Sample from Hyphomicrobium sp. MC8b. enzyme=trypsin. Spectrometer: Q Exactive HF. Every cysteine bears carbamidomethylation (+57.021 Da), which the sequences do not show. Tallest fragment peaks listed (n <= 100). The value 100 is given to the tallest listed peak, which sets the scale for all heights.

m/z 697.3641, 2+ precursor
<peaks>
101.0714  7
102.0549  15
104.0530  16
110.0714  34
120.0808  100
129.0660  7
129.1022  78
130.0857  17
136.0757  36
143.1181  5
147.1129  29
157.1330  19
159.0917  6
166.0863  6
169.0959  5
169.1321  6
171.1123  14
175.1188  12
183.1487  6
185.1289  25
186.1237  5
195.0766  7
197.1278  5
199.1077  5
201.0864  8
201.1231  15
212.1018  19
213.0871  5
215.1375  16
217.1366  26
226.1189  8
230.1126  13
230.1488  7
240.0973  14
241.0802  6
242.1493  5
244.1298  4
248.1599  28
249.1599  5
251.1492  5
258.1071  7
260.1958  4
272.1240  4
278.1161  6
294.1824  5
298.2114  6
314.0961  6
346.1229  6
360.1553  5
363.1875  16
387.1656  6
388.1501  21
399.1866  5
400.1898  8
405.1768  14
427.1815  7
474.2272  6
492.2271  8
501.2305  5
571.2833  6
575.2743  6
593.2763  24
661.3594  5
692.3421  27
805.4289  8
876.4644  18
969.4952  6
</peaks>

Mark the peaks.
- 101.0714: a(1)
- 102.0549: Imm-E
- 120.0808: Imm-F
- 129.1022: y(1)-H2O
- 130.0857: y(1)-NH3
- 147.1129: y(1)
- 157.1330: internal LA-CO
- 185.1289: internal LA
- 201.1231: internal VT
- 230.1126: a(2)
- 230.1488: y(2)-H2O
- 240.0973: b(2)-H2O
- 241.0802: b(2)-NH3
- 248.1599: y(2)
- 258.1071: b(2)
- 298.2114: internal LAI
- 346.1229: internal TED
- 363.1875: y(3)
- 387.1656: b(3)-H2O
- 388.1501: b(3)-NH3
- 405.1768: b(3)
- 492.2271: y(4)
- 501.2305: b(4)-NH3
- 571.2833: b(5)-H2O
- 575.2743: y(5)-H2O
- 593.2763: y(5)
- 692.3421: y(6)
- 805.4289: y(7)
- 876.4644: y(8)

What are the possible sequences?
QEFLAIVTEDTK (confident)

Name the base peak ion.
The m/z 120.0808 peak is Imm-F, meaning the immonium ion of phenylalanine.

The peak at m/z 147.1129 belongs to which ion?
m/z 147.1129 corresponds to y(1), i.e. the last residue (K), charge 1+.